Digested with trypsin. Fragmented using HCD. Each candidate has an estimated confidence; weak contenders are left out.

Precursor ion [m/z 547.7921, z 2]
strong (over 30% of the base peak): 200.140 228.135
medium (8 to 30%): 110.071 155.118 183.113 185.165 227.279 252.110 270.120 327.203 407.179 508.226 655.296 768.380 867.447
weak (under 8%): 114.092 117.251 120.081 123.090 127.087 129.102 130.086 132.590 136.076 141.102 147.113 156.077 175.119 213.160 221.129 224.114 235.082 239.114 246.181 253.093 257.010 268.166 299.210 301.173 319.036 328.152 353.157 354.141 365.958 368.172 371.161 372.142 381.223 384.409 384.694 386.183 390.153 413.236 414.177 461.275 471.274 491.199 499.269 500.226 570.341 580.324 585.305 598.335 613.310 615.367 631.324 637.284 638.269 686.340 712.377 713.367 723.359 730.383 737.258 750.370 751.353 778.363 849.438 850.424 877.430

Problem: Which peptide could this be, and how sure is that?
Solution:
* NIVIFTHNH (99%)

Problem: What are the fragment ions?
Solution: imm(H) at 110.071; imm(F) at 120.081; y1 at 156.077; internal IV-CO at 185.165; a2 at 200.140; internal IV at 213.160; b2 at 228.135; internal TH at 239.114; y2-H2O at 252.110; y2-NH3 at 253.093; y2 at 270.120; a3 at 299.210; b3 at 327.203; y5²⁺ at 328.152; internal THN at 353.157; internal FTH-H2O at 368.172; y6²⁺ at 384.694; internal FTH at 386.183; y3-NH3 at 390.153; y3 at 407.179; b7²⁺ at 413.236; internal VIFT at 461.275; y4-NH3 at 491.199; internal IFTH at 499.269; internal FTHN at 500.226; y4 at 508.226; y5-H2O at 637.284; y5-NH3 at 638.269; y5 at 655.296; y6-H2O at 750.370; y6-NH3 at 751.353; y6 at 768.380; y7-H2O at 849.438; y7-NH3 at 850.424; y7 at 867.447

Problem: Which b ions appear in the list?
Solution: b2, b3 and b7.

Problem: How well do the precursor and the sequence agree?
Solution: Referenced to the computed m/z of 547.7907, the error is +2.5 ppm.